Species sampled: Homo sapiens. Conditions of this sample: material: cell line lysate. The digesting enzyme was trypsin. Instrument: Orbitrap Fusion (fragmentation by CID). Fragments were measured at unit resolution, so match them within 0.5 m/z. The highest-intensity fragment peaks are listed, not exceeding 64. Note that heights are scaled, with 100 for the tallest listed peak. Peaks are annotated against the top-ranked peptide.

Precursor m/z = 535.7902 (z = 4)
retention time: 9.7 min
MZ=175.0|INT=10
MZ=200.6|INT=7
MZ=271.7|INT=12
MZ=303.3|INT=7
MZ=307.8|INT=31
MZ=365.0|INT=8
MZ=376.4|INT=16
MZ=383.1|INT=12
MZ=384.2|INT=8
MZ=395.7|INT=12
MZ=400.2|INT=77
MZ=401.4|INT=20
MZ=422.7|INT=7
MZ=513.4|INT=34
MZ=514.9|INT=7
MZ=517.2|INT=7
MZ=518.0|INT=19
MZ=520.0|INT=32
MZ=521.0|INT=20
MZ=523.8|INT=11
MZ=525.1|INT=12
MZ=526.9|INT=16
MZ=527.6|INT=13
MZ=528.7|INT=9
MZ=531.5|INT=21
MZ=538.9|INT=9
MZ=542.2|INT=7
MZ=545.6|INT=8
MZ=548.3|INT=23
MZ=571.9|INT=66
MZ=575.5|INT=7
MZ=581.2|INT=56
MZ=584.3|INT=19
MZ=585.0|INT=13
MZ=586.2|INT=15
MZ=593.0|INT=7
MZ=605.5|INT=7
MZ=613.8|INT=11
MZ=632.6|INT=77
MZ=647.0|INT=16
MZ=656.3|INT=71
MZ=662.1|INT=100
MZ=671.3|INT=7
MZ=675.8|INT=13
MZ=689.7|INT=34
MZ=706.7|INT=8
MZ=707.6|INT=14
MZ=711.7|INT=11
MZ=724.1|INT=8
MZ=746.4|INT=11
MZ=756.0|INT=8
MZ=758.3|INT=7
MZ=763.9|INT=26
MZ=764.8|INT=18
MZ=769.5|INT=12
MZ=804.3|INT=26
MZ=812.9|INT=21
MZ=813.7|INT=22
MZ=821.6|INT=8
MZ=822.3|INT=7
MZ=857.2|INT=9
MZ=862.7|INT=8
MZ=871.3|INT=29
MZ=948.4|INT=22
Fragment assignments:
- b14 3+ or b8-H2O 2+, 632.6
- y4, 400.2
- b15 3+, 656.3
- b12 3+, 581.2
- b3 2+, 307.8
- b12 2+, 871.3
- y13 2+, 763.9
- b14 2+, 948.4
- precursor-H2O 4+, 531.5
- y4 isotope, 401.4
- y6, 586.2
- y4-NH3, 383.1
- y11 2+ or b13 3+, 613.8
- y7, 746.4
- y1, 175.0
- b7 2+, 593.0
- y3, 303.3
- b6 2+, 514.9
- y4 2+, 200.6
Candidate: [TMT6plex]-IRDNWNRPIC[Carbamidomethyl]SVPGAR
Match confidence: 99%
Molecular formula: C89[13C]4H151N30[15N]O25S
Mass error: -0.3 ppm
Share of listed intensity explained: 41%
From protein: Serine palmitoyltransferase 2 (SPTLC2, O15270)
Location: 130-145
Protein's organism: Homo sapiens
Measured neutral mass: 2139.132 Da
Order taken from the database: I1-D3, N4-N6, P8-I9, S11-V12